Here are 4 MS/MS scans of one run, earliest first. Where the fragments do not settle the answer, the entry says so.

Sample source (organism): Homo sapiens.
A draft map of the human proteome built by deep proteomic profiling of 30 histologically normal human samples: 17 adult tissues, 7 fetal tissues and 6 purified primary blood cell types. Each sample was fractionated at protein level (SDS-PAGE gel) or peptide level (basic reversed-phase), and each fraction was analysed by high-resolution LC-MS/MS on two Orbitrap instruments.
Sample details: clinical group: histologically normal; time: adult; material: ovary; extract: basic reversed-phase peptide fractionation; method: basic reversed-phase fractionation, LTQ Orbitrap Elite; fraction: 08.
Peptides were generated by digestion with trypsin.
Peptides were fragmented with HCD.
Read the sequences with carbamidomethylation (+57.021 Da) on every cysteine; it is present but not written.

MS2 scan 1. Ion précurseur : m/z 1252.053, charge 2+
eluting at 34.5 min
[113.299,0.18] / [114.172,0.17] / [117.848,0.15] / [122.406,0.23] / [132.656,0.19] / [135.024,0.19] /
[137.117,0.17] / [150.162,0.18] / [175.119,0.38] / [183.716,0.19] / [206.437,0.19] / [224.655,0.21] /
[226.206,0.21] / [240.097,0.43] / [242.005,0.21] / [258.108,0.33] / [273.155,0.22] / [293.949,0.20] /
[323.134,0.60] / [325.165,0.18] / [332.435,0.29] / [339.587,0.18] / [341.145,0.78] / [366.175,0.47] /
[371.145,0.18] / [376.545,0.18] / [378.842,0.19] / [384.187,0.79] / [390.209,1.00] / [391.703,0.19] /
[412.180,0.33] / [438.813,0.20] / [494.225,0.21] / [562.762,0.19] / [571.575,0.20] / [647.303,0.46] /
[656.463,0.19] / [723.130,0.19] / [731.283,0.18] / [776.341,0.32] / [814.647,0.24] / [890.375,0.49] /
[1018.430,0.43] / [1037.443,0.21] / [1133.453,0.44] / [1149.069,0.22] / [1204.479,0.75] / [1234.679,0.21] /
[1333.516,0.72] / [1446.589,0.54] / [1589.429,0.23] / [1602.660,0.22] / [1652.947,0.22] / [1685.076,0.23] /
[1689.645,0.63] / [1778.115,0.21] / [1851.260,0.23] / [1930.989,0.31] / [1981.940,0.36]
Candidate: EQTAPTGQGADIEADQGGEAADSQR picked at isotope +1 0.45 or EQTAPTGQGADIEADQ(+0.98)GGEAADSQR 0.05 or EQTAPTGQ(+0.98)GADIEADQGGEAADSQR 0.05
Neutral mass: 2502.091 Da (M+1 peak)
Labelled peaks (best match): y3 (390.209), PTGQ internal (384.187), b3-H2O (341.145), y6 (647.303), b2-H2O (240.097), y1 (175.119), b2 (258.108), b4-H2O (412.180), y7 (776.341)

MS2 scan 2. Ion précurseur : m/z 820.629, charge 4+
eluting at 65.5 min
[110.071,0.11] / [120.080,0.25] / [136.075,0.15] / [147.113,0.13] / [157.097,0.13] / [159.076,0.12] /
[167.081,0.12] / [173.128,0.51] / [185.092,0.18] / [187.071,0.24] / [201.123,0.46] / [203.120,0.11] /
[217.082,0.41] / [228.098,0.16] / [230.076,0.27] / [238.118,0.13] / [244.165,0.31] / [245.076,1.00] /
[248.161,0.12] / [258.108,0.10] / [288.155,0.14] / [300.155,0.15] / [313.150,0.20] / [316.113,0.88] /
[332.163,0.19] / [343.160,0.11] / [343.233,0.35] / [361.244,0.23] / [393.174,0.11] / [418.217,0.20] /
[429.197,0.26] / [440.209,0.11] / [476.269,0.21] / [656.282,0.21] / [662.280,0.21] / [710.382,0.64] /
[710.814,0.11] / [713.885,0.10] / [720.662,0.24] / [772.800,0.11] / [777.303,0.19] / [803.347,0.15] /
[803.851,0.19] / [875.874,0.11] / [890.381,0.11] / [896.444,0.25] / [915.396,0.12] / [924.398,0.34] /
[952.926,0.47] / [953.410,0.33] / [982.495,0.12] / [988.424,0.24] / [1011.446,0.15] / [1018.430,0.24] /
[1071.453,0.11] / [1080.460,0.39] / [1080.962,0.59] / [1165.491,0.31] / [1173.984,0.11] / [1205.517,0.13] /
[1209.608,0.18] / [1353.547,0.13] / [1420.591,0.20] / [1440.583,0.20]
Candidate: DEALSSAFLGEPSAGPGSWGSAGHDGEPHDLTK 0.90
Neutral mass: 3278.487 Da; Residues whose order the peaks leave open: D1-E2, S5-E11, P12-A14, G15-D25, G26-E27, P28-H29
Labelled peaks: b2 (245.076), b3 (316.113), y6 (710.382), LS-CO internal (173.128), y19++ (952.926), LS internal (201.123), a2 (217.082), y3-H2O (343.233), b4 (429.197), imm(F) (120.080), y8 (896.444), GE internal (187.071), y22+++ (720.662), y3 (361.244), b7-H2O (656.282), y4 (476.269), PSAG internal (313.150), PS internal (185.092), LGE internal (300.155), b31+++ (1011.446), LSS internal (288.155), y1 (147.113), PS-CO internal (157.097), SA internal (159.076), PS-H2O internal (167.081), y2 (248.161), y8-NH3++ (440.209), imm(H) (110.071), SSAF internal (393.174)

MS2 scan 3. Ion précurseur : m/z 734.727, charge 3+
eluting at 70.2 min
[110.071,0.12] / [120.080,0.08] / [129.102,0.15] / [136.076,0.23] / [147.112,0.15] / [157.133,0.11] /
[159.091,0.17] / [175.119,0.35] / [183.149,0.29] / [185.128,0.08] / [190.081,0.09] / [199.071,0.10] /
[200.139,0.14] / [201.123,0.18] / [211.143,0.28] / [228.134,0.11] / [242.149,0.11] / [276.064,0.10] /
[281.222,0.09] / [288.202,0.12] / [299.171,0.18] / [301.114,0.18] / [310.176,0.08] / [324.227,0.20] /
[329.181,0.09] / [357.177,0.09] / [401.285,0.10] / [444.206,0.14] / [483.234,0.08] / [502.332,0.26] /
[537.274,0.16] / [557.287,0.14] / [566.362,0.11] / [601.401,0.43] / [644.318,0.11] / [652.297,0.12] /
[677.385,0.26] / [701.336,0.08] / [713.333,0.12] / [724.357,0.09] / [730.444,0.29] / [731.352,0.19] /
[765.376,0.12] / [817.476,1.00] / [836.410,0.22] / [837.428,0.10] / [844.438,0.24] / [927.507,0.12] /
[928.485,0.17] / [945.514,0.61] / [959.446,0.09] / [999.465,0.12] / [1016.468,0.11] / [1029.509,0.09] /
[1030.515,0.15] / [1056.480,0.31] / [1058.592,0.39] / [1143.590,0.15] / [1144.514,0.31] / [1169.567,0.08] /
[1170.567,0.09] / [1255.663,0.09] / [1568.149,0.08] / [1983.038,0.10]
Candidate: KAEDLSSLN(+0.98)GQLQSEVTLLR 0.90 or KAEDLSSLNGQ(+0.98)LQSEVTLLR 0.05
Neutral mass: 2201.159 Da; Residues whose order the peaks leave open: K1-A2, N9-Q13
Labelled peaks (best match): y7 (817.476), y5 (601.401), y1 (175.119), y6 (730.444), y4 (502.332), b8 (844.438), b7 (731.352), GQL internal (299.171), N(+0.98)GQ internal (301.114), y17-H2O++ (928.485), b4 (444.206), b2 (200.139), b5 (557.287), b10-NH3 (999.465), y2 (288.202), b6 (644.318), y3 (401.285), b3 (329.181), b7-H2O++ (357.177)

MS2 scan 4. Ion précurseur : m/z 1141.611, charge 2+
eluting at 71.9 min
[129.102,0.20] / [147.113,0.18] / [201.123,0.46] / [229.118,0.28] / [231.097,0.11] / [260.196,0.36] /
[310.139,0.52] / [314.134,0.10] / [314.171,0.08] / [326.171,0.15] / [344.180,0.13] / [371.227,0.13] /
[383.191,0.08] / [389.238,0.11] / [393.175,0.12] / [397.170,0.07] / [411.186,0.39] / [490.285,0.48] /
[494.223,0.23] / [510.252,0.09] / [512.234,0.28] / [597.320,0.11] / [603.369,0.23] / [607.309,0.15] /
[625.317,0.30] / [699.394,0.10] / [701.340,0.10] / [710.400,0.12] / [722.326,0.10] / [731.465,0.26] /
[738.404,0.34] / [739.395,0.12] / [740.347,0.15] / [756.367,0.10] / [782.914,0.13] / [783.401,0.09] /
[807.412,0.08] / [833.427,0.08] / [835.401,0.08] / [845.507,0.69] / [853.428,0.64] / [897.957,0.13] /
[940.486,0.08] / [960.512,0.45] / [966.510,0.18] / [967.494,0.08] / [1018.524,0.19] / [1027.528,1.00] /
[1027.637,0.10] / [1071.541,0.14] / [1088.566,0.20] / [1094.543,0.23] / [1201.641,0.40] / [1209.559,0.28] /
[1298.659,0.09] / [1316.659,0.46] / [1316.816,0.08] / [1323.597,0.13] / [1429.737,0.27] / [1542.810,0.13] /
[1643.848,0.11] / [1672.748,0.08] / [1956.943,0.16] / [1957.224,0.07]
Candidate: DLPPDTTLLDLQN(+0.98)NKITEIK 0.90 or DLPPDTTLLDLQ(+0.98)NNKITEIK 0.05
Neutral mass: 2281.207 Da; Residues whose order the peaks leave open: D1-L2, P4-T7, D10-N13
Labelled peaks (best match): y7 (845.507), b8 (853.428), PPD internal (310.139), y4 (490.285), a2 (201.123), PPDT internal (411.186), y2 (260.196), PPDTTL internal (625.317), PPDTT internal (512.234), b2 (229.118), y6 (731.465), y5 (603.369), y1-H2O (129.102), b9 (966.510), y1 (147.113), b3 (326.171), b7 (740.347), y3-H2O (371.227), ITE internal (344.180), y3 (389.238), PDT internal (314.134)